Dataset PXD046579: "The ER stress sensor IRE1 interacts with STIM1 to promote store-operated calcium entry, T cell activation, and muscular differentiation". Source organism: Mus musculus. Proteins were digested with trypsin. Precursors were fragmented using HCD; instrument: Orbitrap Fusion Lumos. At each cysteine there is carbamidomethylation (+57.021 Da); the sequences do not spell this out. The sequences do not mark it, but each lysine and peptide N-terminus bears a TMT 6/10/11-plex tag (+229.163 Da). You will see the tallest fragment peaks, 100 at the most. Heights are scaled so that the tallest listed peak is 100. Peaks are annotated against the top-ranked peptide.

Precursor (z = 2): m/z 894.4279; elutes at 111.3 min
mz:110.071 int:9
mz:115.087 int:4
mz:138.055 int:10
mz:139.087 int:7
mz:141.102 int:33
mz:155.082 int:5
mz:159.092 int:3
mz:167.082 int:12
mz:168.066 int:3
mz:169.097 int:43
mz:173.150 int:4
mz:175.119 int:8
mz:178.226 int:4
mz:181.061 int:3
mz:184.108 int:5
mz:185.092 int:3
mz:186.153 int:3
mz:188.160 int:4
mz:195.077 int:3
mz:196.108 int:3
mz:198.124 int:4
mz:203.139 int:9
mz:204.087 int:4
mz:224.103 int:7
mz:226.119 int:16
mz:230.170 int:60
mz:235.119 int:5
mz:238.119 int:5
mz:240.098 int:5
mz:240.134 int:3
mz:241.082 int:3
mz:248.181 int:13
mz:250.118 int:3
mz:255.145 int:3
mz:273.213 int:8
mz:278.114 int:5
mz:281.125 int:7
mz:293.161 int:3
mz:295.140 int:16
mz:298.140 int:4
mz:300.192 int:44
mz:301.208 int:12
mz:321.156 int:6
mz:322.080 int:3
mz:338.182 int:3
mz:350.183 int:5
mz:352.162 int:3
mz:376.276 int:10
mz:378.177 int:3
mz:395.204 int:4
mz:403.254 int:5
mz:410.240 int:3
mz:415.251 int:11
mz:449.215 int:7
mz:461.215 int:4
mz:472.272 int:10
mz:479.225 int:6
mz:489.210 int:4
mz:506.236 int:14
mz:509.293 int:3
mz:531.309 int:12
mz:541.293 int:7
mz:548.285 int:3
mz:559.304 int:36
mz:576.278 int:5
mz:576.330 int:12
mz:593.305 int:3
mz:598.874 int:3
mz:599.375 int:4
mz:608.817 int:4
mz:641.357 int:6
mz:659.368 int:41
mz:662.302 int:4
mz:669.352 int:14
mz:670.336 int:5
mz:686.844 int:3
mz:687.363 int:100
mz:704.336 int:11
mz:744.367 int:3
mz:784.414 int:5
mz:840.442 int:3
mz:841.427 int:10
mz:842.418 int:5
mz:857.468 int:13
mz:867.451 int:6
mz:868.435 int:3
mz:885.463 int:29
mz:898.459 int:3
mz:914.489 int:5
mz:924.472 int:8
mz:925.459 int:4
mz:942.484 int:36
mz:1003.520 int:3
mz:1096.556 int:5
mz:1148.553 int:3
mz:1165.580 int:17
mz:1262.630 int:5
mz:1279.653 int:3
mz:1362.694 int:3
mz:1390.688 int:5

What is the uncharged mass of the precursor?
By the relation M = (m/z − 1.00728) × 2, M is 1786.841 Da.

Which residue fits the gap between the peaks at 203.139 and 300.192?
Gap: 97.053 | Match: proline (P) | Residue mass: 97.053

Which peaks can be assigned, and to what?
203.139 y2; 300.192 y3; 301.208 b1; 415.251 b2; 472.272 b3; 559.304 b4; 687.363 b5; 784.414 b6; 885.463 b7; 942.484 b8; 1096.556 b10; 410.240 y4-H2O; 1003.520 y11-H3PO4; 541.293 b4-H2O; 669.352 b5-H2O; 670.336 b5-NH3; 867.451 b7-H2O; 868.435 b7-NH3; 924.472 b8-H2O; 925.459 b8-NH3; 1165.580 b11-H3PO4; 1262.630 b12-H3PO4; 1390.688 b13-H3PO4; 273.213 a1; 531.309 a4; 659.368 a5; 857.468 a7; 914.489 a8; 322.080 int(PGS[Phospho]); 230.170 tag ion

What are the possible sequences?
ANGSQPTGPGS[Phospho]PQPAL [0.99]

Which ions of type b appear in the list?
b1, b2, b3, b4, b5, b6, b7, b8 and b10.

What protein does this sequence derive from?
Transcription initiation factor TFIID subunit 6 (Taf6, Q62311), residues 663 to 678.

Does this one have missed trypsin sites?
Missed cleavages: none.

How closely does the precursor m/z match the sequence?
Calculated m/z: 894.4300; error: -2.3 ppm.